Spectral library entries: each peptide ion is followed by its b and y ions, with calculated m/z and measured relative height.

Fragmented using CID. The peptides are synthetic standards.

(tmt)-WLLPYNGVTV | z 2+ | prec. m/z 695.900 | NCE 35
219.134 : 0.24 "y2" | 375.224 : 0.03 "y4" |
416.250 : 0.03 "b1" | 489.267 : 0.08 "y5" |
529.334 : 0.18 "b2" | 642.418 : 1.00 "b3" |
652.330 : 0.26 "y6" | 749.383 : 0.79 "y7" |
862.467 : 0.16 "y8" | 902.534 : 0.13 "b5" |
975.551 : 0.05 "y9" | 1016.577 : 0.08 "b6" |
1073.598 : 0.13 "b7" | 1172.667 : 0.97 "b8"

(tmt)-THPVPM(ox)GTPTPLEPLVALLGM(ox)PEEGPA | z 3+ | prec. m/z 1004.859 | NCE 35
454.747 : 0.03 "b6++" | 468.277 : 0.02 "b2" |
483.257 : 0.02 "b7++" | 533.781 : 0.09 "b8++" |
599.267 : 0.33 "y6" | 632.831 : 0.24 "b10++" |
664.398 : 0.22 "b4" | 737.900 : 0.09 "b12++" |
746.303 : 0.04 "y7" | 802.421 : 0.79 "b13++" |
803.324 : 0.55 "y8" | 850.948 : 0.01 "b14++" |
907.490 : 0.06 "b15++" | 908.486 : 0.07 "b6" |
916.408 : 0.17 "y9" | 957.024 : 0.62 "b16++" |
992.542 : 0.24 "b17++" | 1029.492 : 0.09 "y10" |
1049.084 : 0.21 "b18++" | 1066.555 : 0.03 "b8" |
1100.529 : 0.26 "y11" | 1105.626 : 0.96 "b19++" |
1134.137 : 0.14 "b20++" | 1199.598 : 0.07 "y12" |
1207.655 : 1.00 "b21++" | 1264.656 : 0.01 "b10" |
1312.682 : 0.04 "y13" | 1320.703 : 0.12 "b23++" |
1385.224 : 0.23 "b24++" | 1409.734 : 0.29 "y14" |
1413.735 : 0.27 "b25++" | 1538.777 : 0.06 "y15" |
1748.914 : 0.12 "y17" | 1947.014 : 0.05 "y19"

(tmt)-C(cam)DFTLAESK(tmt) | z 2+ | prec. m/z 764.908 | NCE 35
332.197 : 0.01 "y4++" | 376.276 : 1.00 "y1" |
463.308 : 0.61 "y2" | 505.228 : 0.20 "b2" |
570.311 : 0.01 "y8++" | 592.350 : 0.32 "y3" |
652.296 : 0.27 "b3" | 663.387 : 0.56 "y4" |
753.344 : 0.23 "b4" | 776.472 : 0.25 "y5" |
866.428 : 0.35 "b5" | 877.519 : 0.37 "y6" |
937.465 : 0.32 "b6" | 1024.588 : 0.17 "y7" |
1066.508 : 0.44 "b7" | 1139.615 : 0.08 "y8" |
1153.540 : 0.70 "b8"

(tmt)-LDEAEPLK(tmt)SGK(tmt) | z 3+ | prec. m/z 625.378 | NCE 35
343.254 : 0.06 "b1" | 376.276 : 0.09 "y1" |
433.297 : 0.07 "y2" | 439.297 : 0.16 "y4++" |
458.281 : 0.37 "b2" | 520.329 : 0.18 "y3" |
544.366 : 1.00 "y6++" | 587.324 : 0.15 "b3" |
608.887 : 0.07 "y7++" | 644.405 : 0.18 "y8++" |
658.361 : 0.10 "b4" | 677.903 : 0.13 "b8++" |
708.927 : 0.58 "y9++" | 721.419 : 0.07 "b9++" |
749.930 : 0.07 "b10++" | 766.440 : 0.16 "y10++" |
787.404 : 0.48 "b5" | 877.587 : 0.03 "y4" |
997.540 : 0.01 "b7" | 1087.724 : 0.03 "y6"

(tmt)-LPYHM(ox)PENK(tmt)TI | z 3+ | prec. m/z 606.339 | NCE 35
343.254 : 0.12 "b1" | 370.718 : 0.48 "b4++" |
440.307 : 0.03 "b2" | 444.236 : 1.00 "b5++" |
465.777 : 0.36 "y6++" | 539.294 : 0.21 "y7++" |
557.284 : 0.15 "b7++" | 590.407 : 0.03 "y3" |
704.450 : 0.12 "y4" | 737.882 : 0.06 "y10++" |
740.429 : 0.27 "b4" | 833.493 : 0.03 "y5" |
887.465 : 0.12 "b5" | 930.546 : 0.76 "y6"

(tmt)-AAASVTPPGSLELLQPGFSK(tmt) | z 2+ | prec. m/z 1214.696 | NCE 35
372.244 : 0.09 "b2" | 376.276 : 0.07 "y1" |
443.282 : 0.14 "b3" | 463.308 : 0.07 "y2" |
530.314 : 0.26 "b4" | 610.376 : 0.05 "y3" |
629.382 : 0.34 "b5" | 667.398 : 0.07 "y4" |
730.430 : 0.90 "b6" | 752.932 : 0.02 "y12++" |
764.450 : 1.00 "y5" | 801.459 : 0.02 "y13++" |
827.482 : 0.04 "b7" | 849.985 : 0.23 "y14++" |
892.509 : 0.12 "y6" | 900.509 : 0.03 "y15++" |
924.535 : 0.03 "b8" | 981.557 : 0.04 "b9" |
993.559 : 0.01 "y17++" | 1005.593 : 0.08 "y7" |
1029.078 : 0.03 "y18++" | 1064.596 : 0.03 "y19++" |
1068.589 : 0.11 "b10" | 1118.677 : 0.11 "y8" |
1181.673 : 0.08 "b11" | 1247.720 : 0.09 "y9" |
1310.715 : 0.07 "b12" | 1360.804 : 0.05 "y10" |
1423.799 : 0.11 "b13" | 1447.836 : 0.05 "y11" |
1504.857 : 0.10 "y12" | 1536.883 : 0.16 "b14" |
1601.910 : 0.11 "y13" | 1664.942 : 0.44 "b15" |
1698.963 : 0.99 "y14" | 1761.995 : 0.01 "b16" |
1800.010 : 0.25 "y15" | 1819.016 : 0.01 "b17" |
1966.085 : 0.02 "b18" | 1986.111 : 0.04 "y17"

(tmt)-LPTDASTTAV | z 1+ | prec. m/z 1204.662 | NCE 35
343.254 : 0.05 "b1" | 440.307 : 0.01 "b2" |
541.355 : 0.03 "b3" | 656.382 : 1.00 "b4" |
727.419 : 0.27 "b5" | 814.451 : 0.20 "b6" |
862.415 : 0.30 "y9" | 915.498 : 0.21 "b7" |
1016.546 : 0.36 "b8" | 1087.583 : 0.55 "b9"

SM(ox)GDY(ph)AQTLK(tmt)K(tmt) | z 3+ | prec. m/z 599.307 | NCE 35
235.075 : 0.04 "b2" | 367.270 : 0.17 "y2++" |
376.276 : 0.08 "y1" | 407.123 : 0.03 "b4" |
423.812 : 0.06 "y3++" | 474.336 : 0.17 "y4++" |
538.366 : 0.10 "y5++" | 573.884 : 0.15 "y6++" |
650.153 : 0.01 "b5" | 695.399 : 0.15 "y7++" |
710.823 : 0.03 "b10++" | 721.190 : 0.01 "b6" |
733.534 : 0.01 "y2" | 752.912 : 0.09 "y8++" |
781.423 : 1.00 "y9++" | 849.248 : 0.02 "b7"